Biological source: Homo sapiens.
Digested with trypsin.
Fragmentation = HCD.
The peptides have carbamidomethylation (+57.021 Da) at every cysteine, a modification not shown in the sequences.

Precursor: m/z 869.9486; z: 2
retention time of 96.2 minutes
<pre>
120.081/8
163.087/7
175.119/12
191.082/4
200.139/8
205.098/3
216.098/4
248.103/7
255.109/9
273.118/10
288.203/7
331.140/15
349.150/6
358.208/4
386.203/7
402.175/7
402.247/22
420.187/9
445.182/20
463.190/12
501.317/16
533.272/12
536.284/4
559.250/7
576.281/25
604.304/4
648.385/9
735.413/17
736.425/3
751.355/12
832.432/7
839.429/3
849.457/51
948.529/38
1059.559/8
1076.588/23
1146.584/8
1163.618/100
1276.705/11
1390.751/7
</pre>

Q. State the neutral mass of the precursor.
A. 1737.883 Da = 2 × (m/z − 1.00728).

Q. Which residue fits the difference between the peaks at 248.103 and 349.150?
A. Spacing 101.047 -> threonine (T), residue mass 101.048.

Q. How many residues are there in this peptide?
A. Its length is 15 residues.

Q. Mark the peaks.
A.
| m/z | ion |
|---|---|
| 120.08 | immonium F |
| 163.09 | a1 |
| 175.12 | y1 |
| 191.08 | b1 |
| 216.10 | internal TN |
| 248.10 | b2 |
| 255.11 | internal GTN-H2O |
| 273.12 | internal GTN |
| 288.20 | y2 |
| 331.14 | b3-H2O |
| 349.15 | b3 |
| 386.20 | internal GTNI |
| 402.25 | y3 |
| 445.18 | b4-H2O |
| 463.19 | b4 |
| 501.32 | y4 |
| 559.25 | b5-NH3 |
| 576.28 | b5 |
| 648.39 | y5 |
| 735.41 | y6 |
| 832.43 | y7-NH3 |
| 849.46 | y7 |
| 948.53 | y8 |
| 1059.56 | y9-NH3 |
| 1076.59 | y9 |
| 1146.58 | y10-NH3 |
| 1163.62 | y10 |
| 1276.71 | y11 |
| 1390.75 | y12 |

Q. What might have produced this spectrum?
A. [Carbamyl]-FGTNISQVNSFVNLR
P(correct): 99%

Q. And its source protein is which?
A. Zinc finger protein 202 (ZNF202, O95125), residues 370 to 384.